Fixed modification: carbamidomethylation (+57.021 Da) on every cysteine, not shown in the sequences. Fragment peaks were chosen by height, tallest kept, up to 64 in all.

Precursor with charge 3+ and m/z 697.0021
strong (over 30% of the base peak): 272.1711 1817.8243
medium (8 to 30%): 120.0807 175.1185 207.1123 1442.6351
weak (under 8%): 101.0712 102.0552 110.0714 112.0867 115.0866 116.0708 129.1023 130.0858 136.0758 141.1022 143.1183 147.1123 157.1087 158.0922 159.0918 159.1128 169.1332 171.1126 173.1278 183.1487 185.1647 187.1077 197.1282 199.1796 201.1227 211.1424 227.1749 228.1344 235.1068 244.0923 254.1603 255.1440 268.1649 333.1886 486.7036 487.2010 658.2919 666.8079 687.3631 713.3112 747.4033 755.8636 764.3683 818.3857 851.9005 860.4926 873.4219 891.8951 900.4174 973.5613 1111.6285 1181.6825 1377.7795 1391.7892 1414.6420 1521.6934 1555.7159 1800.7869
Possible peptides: unassigned
Precursor neutral mass: 2087.984 Da

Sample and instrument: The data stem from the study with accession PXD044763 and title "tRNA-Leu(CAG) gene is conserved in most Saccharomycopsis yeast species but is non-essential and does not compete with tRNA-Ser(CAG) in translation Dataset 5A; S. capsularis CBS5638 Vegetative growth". Sample origin: Saccharomycopsis capsularis. Recorded for this sample: strain: CBS5638; material: cells; time: 3 days (vegetative growth); medium: YPD agar. The protease here was trypsin. MS instrument: Q Exactive. Fragments with a clear isotope pattern were recalculated as singly charged ions.